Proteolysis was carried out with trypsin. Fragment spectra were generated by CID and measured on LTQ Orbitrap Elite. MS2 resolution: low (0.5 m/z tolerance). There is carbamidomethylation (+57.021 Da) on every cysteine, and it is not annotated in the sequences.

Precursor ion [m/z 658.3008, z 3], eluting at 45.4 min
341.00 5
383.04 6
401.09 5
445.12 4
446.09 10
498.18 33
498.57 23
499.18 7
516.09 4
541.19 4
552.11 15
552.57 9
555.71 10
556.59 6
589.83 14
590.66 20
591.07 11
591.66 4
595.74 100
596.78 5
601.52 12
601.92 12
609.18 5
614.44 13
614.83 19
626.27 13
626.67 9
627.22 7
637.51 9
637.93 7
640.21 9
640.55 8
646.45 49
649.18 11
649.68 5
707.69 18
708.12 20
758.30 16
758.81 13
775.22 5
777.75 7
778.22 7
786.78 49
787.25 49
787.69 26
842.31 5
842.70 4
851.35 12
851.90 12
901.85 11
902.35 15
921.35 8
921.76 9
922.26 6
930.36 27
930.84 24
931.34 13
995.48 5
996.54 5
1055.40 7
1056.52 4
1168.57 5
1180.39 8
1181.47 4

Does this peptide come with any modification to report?
None to report.

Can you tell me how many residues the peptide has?
Residue count: 18.

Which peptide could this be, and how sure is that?
IGTEGTYAPFTYHDESGK (almost certain)

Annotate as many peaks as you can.
b4 at 401.09, b9^2+ at 446.09, b6-H2O at 541.19, y10^2+ at 590.66, y16-H2O^3+ at 595.74, y16^3+ at 601.92, y11^2+ at 626.27, y12^2+ at 708.12, y13^2+ at 758.30, y14^2+ at 787.25, y15^2+ at 851.35, y16^2+ at 902.35, y17^2+ at 930.36, y10 at 1180.39, y10 isotope at 1181.47

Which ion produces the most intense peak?
You are looking at y16-H2O^3+ at m/z 595.74, which corresponds to the last 16 residues (TEGTYAPFTYHDESGK), charge 3+ after loss of water.

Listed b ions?
b4 and b9.

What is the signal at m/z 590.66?
It is y10^2+ at m/z 590.66: the last 10 residues (PFTYHDESGK), charge 2+.

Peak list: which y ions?
y10, y11, y12, y13, y14, y15, y16 and y17.